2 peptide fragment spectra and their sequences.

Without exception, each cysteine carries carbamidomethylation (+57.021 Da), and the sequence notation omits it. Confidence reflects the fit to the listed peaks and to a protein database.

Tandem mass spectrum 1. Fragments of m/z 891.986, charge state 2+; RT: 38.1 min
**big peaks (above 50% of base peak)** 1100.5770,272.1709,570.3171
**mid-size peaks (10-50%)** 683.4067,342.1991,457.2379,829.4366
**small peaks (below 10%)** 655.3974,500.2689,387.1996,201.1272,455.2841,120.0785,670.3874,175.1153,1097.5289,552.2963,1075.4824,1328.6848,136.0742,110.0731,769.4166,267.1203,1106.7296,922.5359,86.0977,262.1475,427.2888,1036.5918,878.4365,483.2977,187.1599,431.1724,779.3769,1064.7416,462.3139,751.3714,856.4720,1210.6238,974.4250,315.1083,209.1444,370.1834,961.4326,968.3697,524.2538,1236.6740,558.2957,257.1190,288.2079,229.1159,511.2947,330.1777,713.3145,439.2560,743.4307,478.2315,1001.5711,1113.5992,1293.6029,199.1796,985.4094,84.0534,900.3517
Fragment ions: 272.17 y2 +PR, 387.20 y3 +D, 670.39 y6 +GII, 856.47 y8 +SV, 1100.58 y10 +PM[Oxidation], 1328.68 y12 +DI, 342.20 b3 +ILD, 455.28 b4 +I, 570.32 b5 +D, 683.41 b6 +I, 1113.60 b10, 552.30 b5-H2O, 199.18 a2, 427.29 a4, 655.40 a6, 229.12 int. LD, 439.26 int. IDIP, 86.10 imm. L/I
Likeliest peptide: ILDIDIPM[Oxidation]SVGIIDPR - very high, 99%
PTMs: oxidation on M8 | Intensity explained: 67% | Neutral mass: 1781.957 Da

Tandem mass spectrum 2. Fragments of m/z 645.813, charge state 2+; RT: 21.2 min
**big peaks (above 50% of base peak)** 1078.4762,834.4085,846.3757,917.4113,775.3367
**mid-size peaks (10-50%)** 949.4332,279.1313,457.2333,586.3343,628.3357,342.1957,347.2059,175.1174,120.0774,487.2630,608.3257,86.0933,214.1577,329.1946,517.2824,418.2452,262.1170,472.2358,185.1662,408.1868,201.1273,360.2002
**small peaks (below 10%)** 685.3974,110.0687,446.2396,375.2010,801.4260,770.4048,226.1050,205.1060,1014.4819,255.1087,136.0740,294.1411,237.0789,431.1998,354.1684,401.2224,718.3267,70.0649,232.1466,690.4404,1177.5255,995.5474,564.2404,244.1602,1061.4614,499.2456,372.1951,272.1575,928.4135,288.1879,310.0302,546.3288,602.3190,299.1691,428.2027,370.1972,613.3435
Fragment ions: 408.19 y3 +NM[Oxidation]K, 834.41 y7, 949.43 y8 +D, 1078.48 y9 +E, 1177.53 y10 +V, 342.20 b3 +IVE, 457.23 b4 +D, 770.40 y7-CH4SO, 1014.48 y9-CH4SO, 1061.46 y9-NH3, 185.17 a2, 70.06 imm. P
Likeliest peptide: IVEDPESLNM[Oxidation]K - very high, 98%
PTMs: oxidation on M10 | Intensity explained: 32% | Neutral mass: 1289.611 Da

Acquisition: Sample origin: Homo sapiens. FLAG immunoprecipitation; SDS-PAGE with SYPRO Ruby staining; whole lanes cut into gel pieces; in-gel trypsin digestion; nanoAcquity UPLC with BEH130 C18 column, 60 min gradient; LTQ Orbitrap XL DDA with CID top 6; some samples TiO2 phosphopeptide enrichment. Protein digestion was performed with trypsin. The technique used to fragment the peptides was CID.